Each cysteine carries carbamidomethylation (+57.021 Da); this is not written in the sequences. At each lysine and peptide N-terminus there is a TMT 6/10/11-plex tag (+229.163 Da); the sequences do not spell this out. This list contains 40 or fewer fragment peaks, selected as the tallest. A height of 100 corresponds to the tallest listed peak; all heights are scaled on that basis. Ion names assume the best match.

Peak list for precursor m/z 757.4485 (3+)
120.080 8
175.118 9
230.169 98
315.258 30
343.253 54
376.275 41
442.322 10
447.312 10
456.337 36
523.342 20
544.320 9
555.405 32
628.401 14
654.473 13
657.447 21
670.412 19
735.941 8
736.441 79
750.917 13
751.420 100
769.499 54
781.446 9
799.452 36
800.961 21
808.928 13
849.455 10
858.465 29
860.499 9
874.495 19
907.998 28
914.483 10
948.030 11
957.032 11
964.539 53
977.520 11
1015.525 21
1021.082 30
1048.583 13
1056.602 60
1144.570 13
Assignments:
y1 +K 376.275
y2 +F 523.342
y3 +F 670.412
y4 +E 799.452
y5 +D 914.483
y6 +T 1015.525
y7 +E 1144.570
y8(2+) +K 751.420
y9(2+) +D 808.928
y10(2+) +V 858.465
y11(2+) +V 907.998
y12(2+) +L 964.539
b1 +L 343.253
b2 +L 456.337
b3 +V 555.405
b4 +V 654.473
b5 +D 769.499
b7(2+) +KE 628.401
b9(2+) +TD 736.441
b10(2+) +E 800.961
b11(2+) +F 874.495
b12(2+) +F 948.030
y4-H2O 781.446
y10-H2O(2+) 849.455
a1 315.258
F immonium 120.080
intact tag 230.169
Rank 1: LLVVDKETDEFFK
Confidence in the match: 0.99
Also possible: none
Elemental formula: C98[13C]12H175N18[15N]3O29
Monoisotopic mass: 2269.3178 Da
Share of listed intensity explained: 80%
Bond coverage: 12 of 12
Protein match: Na(+)/H(+) exchange regulatory cofactor NHE-RF (SLC9A3R1, A0ABI8AF27)
Taxon: Felis catus
Precursor neutral mass: 2269.324 Da

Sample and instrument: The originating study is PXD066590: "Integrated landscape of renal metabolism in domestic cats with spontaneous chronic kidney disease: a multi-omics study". The sample analysed here came from Felis catus. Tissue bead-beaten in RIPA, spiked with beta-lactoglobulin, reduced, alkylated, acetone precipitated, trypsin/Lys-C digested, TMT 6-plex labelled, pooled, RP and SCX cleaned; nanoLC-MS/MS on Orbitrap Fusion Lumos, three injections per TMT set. Conditions of this sample: material: kidney cortex. The proteins underwent trypsin digestion. The mass spectrometer used for acquisition was Orbitrap Fusion Lumos.